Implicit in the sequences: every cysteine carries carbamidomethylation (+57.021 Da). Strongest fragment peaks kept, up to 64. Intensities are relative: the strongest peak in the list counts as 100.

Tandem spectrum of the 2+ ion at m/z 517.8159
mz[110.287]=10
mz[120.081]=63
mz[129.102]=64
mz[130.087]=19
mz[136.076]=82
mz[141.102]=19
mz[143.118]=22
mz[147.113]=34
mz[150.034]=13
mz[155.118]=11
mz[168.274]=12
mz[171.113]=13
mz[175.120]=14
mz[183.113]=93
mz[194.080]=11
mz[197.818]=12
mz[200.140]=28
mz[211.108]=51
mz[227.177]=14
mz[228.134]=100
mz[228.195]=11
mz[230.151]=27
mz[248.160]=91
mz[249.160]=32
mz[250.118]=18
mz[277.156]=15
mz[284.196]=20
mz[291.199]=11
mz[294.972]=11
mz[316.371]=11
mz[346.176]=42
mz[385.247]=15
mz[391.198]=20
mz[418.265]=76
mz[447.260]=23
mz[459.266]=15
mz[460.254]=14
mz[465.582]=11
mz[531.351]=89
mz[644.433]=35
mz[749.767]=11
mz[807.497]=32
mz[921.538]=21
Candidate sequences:
#1 LNYILGITK - near certain
Modified residues: none
Chemical formula: C49H83N11O13
Theoretical neutral mass: 1033.6172 Da
Mass error: +0.1 ppm
Bonds covered: 7 of 8
Protein match: Adenylosuccinate synthetase (purA, A0A1K0JQT4)
Residues: 267-275
Organism: Cupriavidus necator
Stretches of unproven order: G6-I7
Peaks accounted for:
129.102 → y1-H2O
130.087 → y1-NH3
136.076 → imm(Y)
143.118 → int. LG-CO
147.113 → y1
171.113 → int. LG
200.140 → a2
211.108 → b2-NH3
227.177 → int. IL
228.134 → b2
230.151 → y2-H2O
248.160 → y2
249.160 → int. YI-CO
277.156 → int. YI
284.196 → int. ILG
385.247 → int. LGIT
391.198 → b3
418.265 → y4
447.260 → int. YILG
531.351 → y5
644.433 → y6
807.497 → y7
921.538 → y8

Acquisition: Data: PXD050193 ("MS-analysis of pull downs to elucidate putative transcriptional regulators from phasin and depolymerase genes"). The biological material was derived from Cupriavidus necator H16. Sample conditions: strain: Re2058/pCB113 (derived from H16); material: promoter pull-down eluate from crude protein extract; medium: mineral salts medium with canola oil and urea; treatment: promoter DNA pull-down. Enzymatic digestion was performed using trypsin. Instrument = Q Exactive HF. These are deconvoluted peaks, so an ion of higher charge, the precursor included, can appear at its 1+ m/z.